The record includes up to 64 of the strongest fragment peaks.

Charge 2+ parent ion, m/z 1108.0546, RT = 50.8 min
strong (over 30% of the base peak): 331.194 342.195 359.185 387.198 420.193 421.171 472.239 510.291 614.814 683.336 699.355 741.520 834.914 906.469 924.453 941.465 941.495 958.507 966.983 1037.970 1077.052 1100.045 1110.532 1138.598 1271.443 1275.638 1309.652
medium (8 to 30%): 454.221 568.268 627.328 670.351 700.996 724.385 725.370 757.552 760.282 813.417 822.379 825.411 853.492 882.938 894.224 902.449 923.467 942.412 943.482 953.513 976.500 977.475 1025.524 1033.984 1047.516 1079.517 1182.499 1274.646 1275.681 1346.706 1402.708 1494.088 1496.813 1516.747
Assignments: 977.48 is y10+ | 1274.65 is y13+ +PVT | 1402.71 is y15+ +GA | 1516.75 is y16+ +N | 472.24 is b5+ | 813.42 is b8+ +NIN | 941.47 is b10+ +GA | 568.27 is b6-H2O+ | 923.47 is b10-H2O+
Best match: GDVLSNINGAPVTSVADVTSAVE
Confidence in the match: 0.60
Observed mass: 2214.095 Da

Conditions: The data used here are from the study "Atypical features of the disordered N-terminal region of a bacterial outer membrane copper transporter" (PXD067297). The analysed material came from Caulobacter vibrioides NA1000. Sample details: strain: NA1000; medium: PYE. The digestion used trypsin. MS instrument: timsTOF Pro.